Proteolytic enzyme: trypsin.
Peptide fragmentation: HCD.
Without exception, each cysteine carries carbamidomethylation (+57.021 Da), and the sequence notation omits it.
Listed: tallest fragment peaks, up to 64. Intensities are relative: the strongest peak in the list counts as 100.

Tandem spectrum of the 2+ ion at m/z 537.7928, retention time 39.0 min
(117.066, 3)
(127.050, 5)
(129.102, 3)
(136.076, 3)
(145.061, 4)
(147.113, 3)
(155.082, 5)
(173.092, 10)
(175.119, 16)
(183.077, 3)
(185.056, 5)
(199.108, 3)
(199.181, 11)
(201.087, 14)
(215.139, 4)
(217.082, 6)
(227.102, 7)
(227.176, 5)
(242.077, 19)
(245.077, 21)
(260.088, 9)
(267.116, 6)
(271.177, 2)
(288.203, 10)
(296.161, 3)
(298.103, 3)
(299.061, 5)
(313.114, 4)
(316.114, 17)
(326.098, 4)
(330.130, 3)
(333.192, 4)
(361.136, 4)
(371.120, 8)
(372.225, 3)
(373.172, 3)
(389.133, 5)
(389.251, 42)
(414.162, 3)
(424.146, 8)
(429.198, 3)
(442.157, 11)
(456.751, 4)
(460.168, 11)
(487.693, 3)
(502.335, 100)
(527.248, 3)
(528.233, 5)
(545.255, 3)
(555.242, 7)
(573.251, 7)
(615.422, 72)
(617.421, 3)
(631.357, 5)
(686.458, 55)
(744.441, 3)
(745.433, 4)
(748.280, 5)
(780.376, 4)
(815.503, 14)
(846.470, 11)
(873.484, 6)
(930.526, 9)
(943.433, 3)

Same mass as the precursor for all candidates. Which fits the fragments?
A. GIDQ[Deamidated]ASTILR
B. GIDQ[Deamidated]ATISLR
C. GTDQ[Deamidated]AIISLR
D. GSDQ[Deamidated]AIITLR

Candidate D: GSDQ[Deamidated]AIITLR. Totals of matched b and y ions: 4 for A, 2 for B, 2 for C and 13 for D.

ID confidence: 0.99
Peak identities: 175.119: y1; 288.203: y2; 389.251: y3; 502.335: y4; 615.422: y5; 686.458: y6; 815.503: y7; 930.526: y8; 145.061: b2; 260.088: b3; 389.133: b4; 460.168: b5; 573.251: b6; 271.177: y2-NH3; 372.225: y3-NH3; 127.050: b2-H2O; 242.077: b3-H2O; 371.120: b4-H2O; 442.157: b5-H2O; 555.242: b6-H2O; 117.066: a2; 361.136: a4; 545.255: a6; 173.092: int Q[Deamidated]A-CO; 199.181: int II-CO; 201.087: int Q[Deamidated]A; 215.139: int IT; 217.082: int DQ[Deamidated]-CO; 227.176: int II; 245.077: int DQ[Deamidated]; 316.114: int DQ[Deamidated]A; 429.198: int DQ[Deamidated]AI